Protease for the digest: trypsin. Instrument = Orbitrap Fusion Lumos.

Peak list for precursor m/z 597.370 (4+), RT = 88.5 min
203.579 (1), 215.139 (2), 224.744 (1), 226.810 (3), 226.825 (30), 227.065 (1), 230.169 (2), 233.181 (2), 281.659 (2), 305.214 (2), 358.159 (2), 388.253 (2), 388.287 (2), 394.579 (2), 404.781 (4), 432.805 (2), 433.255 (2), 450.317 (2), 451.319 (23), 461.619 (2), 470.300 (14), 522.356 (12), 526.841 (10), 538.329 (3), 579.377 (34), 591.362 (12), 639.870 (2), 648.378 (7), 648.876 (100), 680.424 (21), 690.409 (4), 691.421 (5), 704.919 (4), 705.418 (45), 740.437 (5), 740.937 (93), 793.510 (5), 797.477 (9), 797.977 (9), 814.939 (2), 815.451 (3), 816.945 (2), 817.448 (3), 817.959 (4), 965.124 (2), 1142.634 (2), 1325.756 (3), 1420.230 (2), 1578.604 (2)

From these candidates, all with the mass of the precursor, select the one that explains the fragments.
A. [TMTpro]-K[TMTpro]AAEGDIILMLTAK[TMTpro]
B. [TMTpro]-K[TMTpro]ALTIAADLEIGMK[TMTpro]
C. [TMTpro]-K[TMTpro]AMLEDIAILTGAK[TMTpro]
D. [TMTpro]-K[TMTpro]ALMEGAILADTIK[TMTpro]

Option C. Per candidate, the matched b and y ions number 3 for A, 2 for B, 13 for C and 4 for D.

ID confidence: confident, 99%
Ions assigned:
* 215.139 = internal LT
* 305.214 = cleaved tag
* 358.159 = internal LED
* 388.253 = y5-H2O++
* 404.781 = b2++
* 451.319 = y1
* 470.300 = b3++
* 522.356 = y2
* 526.841 = b4++
* 579.377 = y3
* 591.362 = b5++
* 639.870 = b6-H2O++
* 648.876 = b6++
* 680.424 = y4
* 705.418 = b7++
* 740.937 = b8++
* 793.510 = y5
* 797.477 = b9++
* 797.977 = b9++ M+1